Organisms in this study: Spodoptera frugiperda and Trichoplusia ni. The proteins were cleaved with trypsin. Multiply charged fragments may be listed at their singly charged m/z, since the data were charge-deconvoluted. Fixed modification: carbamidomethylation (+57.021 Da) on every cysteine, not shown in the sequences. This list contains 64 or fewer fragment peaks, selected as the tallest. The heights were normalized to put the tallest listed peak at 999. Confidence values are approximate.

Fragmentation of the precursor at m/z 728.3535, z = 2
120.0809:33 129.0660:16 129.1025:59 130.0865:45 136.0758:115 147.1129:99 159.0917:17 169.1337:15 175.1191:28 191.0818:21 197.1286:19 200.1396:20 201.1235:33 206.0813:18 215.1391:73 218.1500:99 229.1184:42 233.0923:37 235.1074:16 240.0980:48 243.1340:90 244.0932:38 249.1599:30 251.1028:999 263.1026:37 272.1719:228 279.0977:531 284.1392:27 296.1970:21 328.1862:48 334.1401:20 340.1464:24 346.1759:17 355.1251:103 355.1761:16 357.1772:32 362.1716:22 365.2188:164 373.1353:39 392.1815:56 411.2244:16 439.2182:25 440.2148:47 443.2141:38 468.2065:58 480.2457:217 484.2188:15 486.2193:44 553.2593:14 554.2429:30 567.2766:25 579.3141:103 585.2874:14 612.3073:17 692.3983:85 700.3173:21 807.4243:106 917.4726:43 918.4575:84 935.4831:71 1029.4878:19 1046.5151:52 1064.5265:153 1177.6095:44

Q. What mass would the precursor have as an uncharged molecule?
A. By the relation M = (m/z − 1.00728) × 2, M is 1454.692 Da.

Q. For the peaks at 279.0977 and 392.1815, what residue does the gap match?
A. The spacing comes out at 113.0838. That corresponds to leucine or isoleucine (L/I), residue mass 113.0841.

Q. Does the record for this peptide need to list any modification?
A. No.

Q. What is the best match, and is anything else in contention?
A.
  DYIEQDLVDFAK 99%

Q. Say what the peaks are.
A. 147.11 [y1]; 218.15 [y2]; 365.22 [y3]; 480.25 [y4]; 579.31 [y5]; 692.40 [y6]; 807.42 [y7]; 935.48 [y8]; 1064.53 [y9]; 1177.61 [y10]; 279.10 [b2]; 392.18 [b3]; 129.10 [y1-H2O]; 130.09 [y1-NH3]; 200.14 [y2-H2O]; 201.12 [y2-NH3]; 917.47 [y8-H2O]; 918.46 [y8-NH3]; 1046.52 [y9-H2O]; 251.10 [a2]; 215.14 [internal IE-CO]; 229.12 [internal DL]; 235.11 [internal DF-CO]; 243.13 [internal IE]; 244.09 [internal QD]; 263.10 [internal DF]; 328.19 [internal DLV]; 334.14 [internal DFA]; 355.13 [internal EQD-H2O]; 357.18 [internal QDL]; 362.17 [internal VDF]; 373.14 [internal EQD]; 443.21 [internal DLVD]; 486.22 [internal IEQD]; 120.08 [imm F]; 136.08 [imm Y]